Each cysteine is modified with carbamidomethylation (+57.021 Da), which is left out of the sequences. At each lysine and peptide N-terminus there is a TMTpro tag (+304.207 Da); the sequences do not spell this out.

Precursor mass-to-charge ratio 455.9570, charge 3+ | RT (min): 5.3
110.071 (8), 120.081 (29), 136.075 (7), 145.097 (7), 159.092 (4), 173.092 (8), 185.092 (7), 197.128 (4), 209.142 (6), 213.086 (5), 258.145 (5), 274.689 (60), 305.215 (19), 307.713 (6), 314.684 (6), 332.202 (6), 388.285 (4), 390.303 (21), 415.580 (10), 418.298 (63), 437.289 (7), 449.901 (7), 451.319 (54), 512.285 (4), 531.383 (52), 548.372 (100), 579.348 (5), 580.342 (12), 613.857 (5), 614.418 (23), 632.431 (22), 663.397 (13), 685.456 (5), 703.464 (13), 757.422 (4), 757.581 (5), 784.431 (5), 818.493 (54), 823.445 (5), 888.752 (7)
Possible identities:
1. LLTADPK (low)
2. IITADPK (low)
Peak labels (first sequence): 548.372: y2+, 418.298: b1+, 274.689: y2++, 818.493: b5+, 451.319: y1+, 531.383: b2+, 614.418: b3-H2O+, 632.431: b3+, 390.303: a1+, 305.215: cleaved tag, 703.464: b4+, 663.397: y3+, 173.092: int(TA), 145.097: int(TA-CO), 185.092: int(DP-CO), 332.202: y3++, 213.086: int(DP), 685.456: b4-H2O+

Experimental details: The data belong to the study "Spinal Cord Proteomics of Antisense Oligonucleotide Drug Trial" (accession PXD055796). Sampled organism(s): Homo sapiens. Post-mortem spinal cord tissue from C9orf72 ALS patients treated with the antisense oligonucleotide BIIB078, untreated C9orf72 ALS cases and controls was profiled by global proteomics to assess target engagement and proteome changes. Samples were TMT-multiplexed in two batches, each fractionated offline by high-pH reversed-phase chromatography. Sample conditions: run type: fraction series; material: spinal cord tissue; extract: high-pH reversed-phase peptide fraction; fraction: 06. The proteins had been digested by trypsin. MS/MS on Orbitrap Astral, fragmentation by HCD.